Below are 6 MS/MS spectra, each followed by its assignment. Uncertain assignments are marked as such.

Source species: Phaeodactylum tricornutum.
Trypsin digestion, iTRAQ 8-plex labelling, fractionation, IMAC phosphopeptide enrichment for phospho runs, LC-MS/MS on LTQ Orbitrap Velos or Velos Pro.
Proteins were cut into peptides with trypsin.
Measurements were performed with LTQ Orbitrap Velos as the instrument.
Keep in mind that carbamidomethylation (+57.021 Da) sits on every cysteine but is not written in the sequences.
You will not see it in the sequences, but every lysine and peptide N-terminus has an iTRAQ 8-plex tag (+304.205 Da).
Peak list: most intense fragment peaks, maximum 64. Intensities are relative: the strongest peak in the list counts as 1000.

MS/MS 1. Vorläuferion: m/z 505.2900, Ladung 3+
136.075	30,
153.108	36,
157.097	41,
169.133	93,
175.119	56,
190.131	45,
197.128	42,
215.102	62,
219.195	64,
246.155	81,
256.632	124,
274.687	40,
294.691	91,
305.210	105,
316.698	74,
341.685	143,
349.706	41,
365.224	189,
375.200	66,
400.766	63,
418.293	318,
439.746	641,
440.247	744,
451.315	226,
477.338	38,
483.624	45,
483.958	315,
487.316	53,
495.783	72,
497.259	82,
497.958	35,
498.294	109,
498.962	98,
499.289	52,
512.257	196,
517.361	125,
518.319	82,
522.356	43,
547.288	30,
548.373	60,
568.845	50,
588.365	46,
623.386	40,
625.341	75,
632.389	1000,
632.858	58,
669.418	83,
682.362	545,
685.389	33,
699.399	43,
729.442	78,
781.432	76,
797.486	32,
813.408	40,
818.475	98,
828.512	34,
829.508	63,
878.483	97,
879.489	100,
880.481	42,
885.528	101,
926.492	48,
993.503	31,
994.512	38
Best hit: no reliable match

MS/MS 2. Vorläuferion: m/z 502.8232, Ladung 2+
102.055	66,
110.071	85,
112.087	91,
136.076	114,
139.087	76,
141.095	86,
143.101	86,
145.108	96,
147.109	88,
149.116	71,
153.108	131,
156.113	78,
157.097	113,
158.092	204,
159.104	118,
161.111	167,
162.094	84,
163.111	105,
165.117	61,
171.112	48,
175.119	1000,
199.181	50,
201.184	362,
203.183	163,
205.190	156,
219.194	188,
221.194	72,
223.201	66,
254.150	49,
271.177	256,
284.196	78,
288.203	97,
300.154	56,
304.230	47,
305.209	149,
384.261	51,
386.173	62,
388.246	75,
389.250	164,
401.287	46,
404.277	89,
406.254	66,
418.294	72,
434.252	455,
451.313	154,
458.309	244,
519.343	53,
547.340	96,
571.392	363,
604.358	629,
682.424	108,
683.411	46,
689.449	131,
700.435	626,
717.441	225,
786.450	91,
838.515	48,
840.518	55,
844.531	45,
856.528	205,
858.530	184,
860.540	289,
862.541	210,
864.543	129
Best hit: not identified

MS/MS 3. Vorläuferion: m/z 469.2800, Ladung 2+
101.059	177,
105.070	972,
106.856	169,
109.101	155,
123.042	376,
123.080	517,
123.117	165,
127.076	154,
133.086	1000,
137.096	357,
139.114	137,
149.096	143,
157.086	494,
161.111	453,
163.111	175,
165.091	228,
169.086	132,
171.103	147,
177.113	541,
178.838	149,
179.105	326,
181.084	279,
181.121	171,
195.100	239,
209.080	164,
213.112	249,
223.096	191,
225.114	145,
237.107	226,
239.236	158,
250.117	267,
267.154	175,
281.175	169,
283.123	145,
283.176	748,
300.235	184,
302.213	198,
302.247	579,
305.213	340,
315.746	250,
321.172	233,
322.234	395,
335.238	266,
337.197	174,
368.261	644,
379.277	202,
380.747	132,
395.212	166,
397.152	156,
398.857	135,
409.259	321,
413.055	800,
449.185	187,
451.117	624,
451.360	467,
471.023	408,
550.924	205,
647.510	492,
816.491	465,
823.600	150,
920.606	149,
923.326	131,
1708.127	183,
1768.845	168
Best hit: unidentified

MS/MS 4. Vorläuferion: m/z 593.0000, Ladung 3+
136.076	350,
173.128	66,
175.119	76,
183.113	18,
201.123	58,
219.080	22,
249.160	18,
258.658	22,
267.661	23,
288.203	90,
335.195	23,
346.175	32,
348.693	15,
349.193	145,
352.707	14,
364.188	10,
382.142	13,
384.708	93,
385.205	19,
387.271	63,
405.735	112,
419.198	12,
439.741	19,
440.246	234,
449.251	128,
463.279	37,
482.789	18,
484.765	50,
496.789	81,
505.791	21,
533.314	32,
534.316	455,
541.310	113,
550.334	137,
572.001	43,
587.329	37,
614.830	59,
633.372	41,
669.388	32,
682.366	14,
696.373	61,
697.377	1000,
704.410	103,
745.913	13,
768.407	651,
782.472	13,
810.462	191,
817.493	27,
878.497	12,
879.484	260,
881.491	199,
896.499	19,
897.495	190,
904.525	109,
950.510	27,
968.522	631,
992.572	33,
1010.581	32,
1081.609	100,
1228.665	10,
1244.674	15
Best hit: unidentified

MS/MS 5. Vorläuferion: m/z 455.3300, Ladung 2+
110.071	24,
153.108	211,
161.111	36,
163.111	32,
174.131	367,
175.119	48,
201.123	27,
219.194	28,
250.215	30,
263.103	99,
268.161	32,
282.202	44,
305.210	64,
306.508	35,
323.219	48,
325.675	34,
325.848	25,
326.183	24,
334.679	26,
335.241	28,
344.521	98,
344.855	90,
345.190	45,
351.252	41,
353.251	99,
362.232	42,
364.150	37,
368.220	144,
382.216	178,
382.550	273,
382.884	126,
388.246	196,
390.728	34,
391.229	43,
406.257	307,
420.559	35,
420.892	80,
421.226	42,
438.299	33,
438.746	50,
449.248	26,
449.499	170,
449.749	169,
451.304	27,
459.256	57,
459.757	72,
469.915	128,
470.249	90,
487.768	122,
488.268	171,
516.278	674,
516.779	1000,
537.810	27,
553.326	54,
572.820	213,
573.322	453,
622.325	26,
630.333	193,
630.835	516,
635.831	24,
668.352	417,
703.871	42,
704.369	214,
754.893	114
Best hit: none found

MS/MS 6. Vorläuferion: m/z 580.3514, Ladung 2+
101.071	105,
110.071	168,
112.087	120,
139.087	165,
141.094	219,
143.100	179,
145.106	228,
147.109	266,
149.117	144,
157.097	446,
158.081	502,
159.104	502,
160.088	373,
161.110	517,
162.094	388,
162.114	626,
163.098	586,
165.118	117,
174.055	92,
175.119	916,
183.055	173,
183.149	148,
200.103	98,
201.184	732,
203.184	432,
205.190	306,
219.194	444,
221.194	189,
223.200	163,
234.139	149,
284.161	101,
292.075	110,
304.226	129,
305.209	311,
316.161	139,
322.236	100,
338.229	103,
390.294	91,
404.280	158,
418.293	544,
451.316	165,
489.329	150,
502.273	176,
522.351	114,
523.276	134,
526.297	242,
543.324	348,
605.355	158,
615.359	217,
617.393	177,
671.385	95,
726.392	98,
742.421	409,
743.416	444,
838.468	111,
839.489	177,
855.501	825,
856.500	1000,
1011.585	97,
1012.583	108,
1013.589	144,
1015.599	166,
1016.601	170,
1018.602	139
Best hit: LAQPIGTR, probability 45%; else anything else, probability 55%
Assigned peaks:
Q immonium 101.071
R-NH3 immonium 112.087
y(1) 175.119
y(3)-NH3 316.161
b(1) 418.293
b(2) 489.329
y(5)-NH3 526.297
y(5) 543.324
b(3) 617.393
y(6) 671.385
y(7) 742.421